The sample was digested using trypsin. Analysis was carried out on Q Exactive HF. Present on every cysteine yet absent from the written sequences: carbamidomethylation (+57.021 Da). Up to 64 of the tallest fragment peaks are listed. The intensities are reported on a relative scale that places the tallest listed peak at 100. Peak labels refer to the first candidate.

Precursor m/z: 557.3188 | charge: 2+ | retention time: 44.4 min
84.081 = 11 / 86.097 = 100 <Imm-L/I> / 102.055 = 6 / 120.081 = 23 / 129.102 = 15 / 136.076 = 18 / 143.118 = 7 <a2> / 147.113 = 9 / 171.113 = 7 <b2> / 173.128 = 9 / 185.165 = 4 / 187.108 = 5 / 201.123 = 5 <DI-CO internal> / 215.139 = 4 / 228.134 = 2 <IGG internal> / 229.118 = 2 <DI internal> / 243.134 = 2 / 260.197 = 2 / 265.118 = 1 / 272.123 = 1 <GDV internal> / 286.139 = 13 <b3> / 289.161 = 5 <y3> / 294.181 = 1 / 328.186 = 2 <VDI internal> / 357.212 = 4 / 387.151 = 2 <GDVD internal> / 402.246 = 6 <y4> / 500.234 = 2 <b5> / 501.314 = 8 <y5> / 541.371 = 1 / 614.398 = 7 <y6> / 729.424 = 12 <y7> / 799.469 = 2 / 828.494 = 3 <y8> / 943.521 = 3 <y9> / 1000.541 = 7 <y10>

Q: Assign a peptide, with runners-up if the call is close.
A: IGDVDIVIGGR - confident

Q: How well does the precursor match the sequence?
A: Expected m/z 557.3168; deviation +3.7 ppm.

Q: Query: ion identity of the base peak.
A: m/z 86.097 is identified as Imm-L/I, representing the immonium ion of leucine or isoleucine.

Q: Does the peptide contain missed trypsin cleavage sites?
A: None present.

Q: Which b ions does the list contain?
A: b2, b3 and b5.